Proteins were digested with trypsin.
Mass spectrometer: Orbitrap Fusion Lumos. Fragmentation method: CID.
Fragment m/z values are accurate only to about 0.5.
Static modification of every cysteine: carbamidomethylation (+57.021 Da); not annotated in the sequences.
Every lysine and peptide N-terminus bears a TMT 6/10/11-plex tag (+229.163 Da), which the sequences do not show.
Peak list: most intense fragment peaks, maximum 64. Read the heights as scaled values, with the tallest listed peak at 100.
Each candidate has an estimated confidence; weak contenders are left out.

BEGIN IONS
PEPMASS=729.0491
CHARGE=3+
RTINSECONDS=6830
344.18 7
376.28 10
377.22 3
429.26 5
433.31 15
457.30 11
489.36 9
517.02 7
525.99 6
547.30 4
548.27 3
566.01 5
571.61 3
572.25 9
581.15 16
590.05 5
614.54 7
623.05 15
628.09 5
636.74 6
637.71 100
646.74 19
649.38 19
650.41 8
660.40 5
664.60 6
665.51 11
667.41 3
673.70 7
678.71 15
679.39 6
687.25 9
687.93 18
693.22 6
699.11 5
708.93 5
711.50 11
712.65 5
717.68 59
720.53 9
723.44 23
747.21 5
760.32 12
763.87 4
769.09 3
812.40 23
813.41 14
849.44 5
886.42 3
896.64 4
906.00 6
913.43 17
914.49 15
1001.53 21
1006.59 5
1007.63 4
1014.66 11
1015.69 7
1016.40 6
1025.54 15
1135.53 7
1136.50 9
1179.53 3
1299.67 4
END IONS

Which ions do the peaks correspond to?
376.28 y1 +K; 489.36 y2 +L; 649.38 y3 +C; 812.40 y4 +Y; 913.43 y5 +T; 457.30 y5 2+; 525.99 y6 2+ +H; 547.30 b3 +FGI; 660.40 b4 +L; 1135.53 b8; 636.74 b9 2+ +H; 687.25 b10 2+ +T; 769.09 b11 2+ +Y; 760.32 b11-NH3 2+ or b11-H2O 2+; 723.44 precursor-H2O 3+; 650.41 y3 isotope; 813.41 y4 isotope

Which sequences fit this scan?
FGILSNCNHTYCLK
Reliability: 99%

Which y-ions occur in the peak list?
y1, y2, y3, y4, y5 and y6.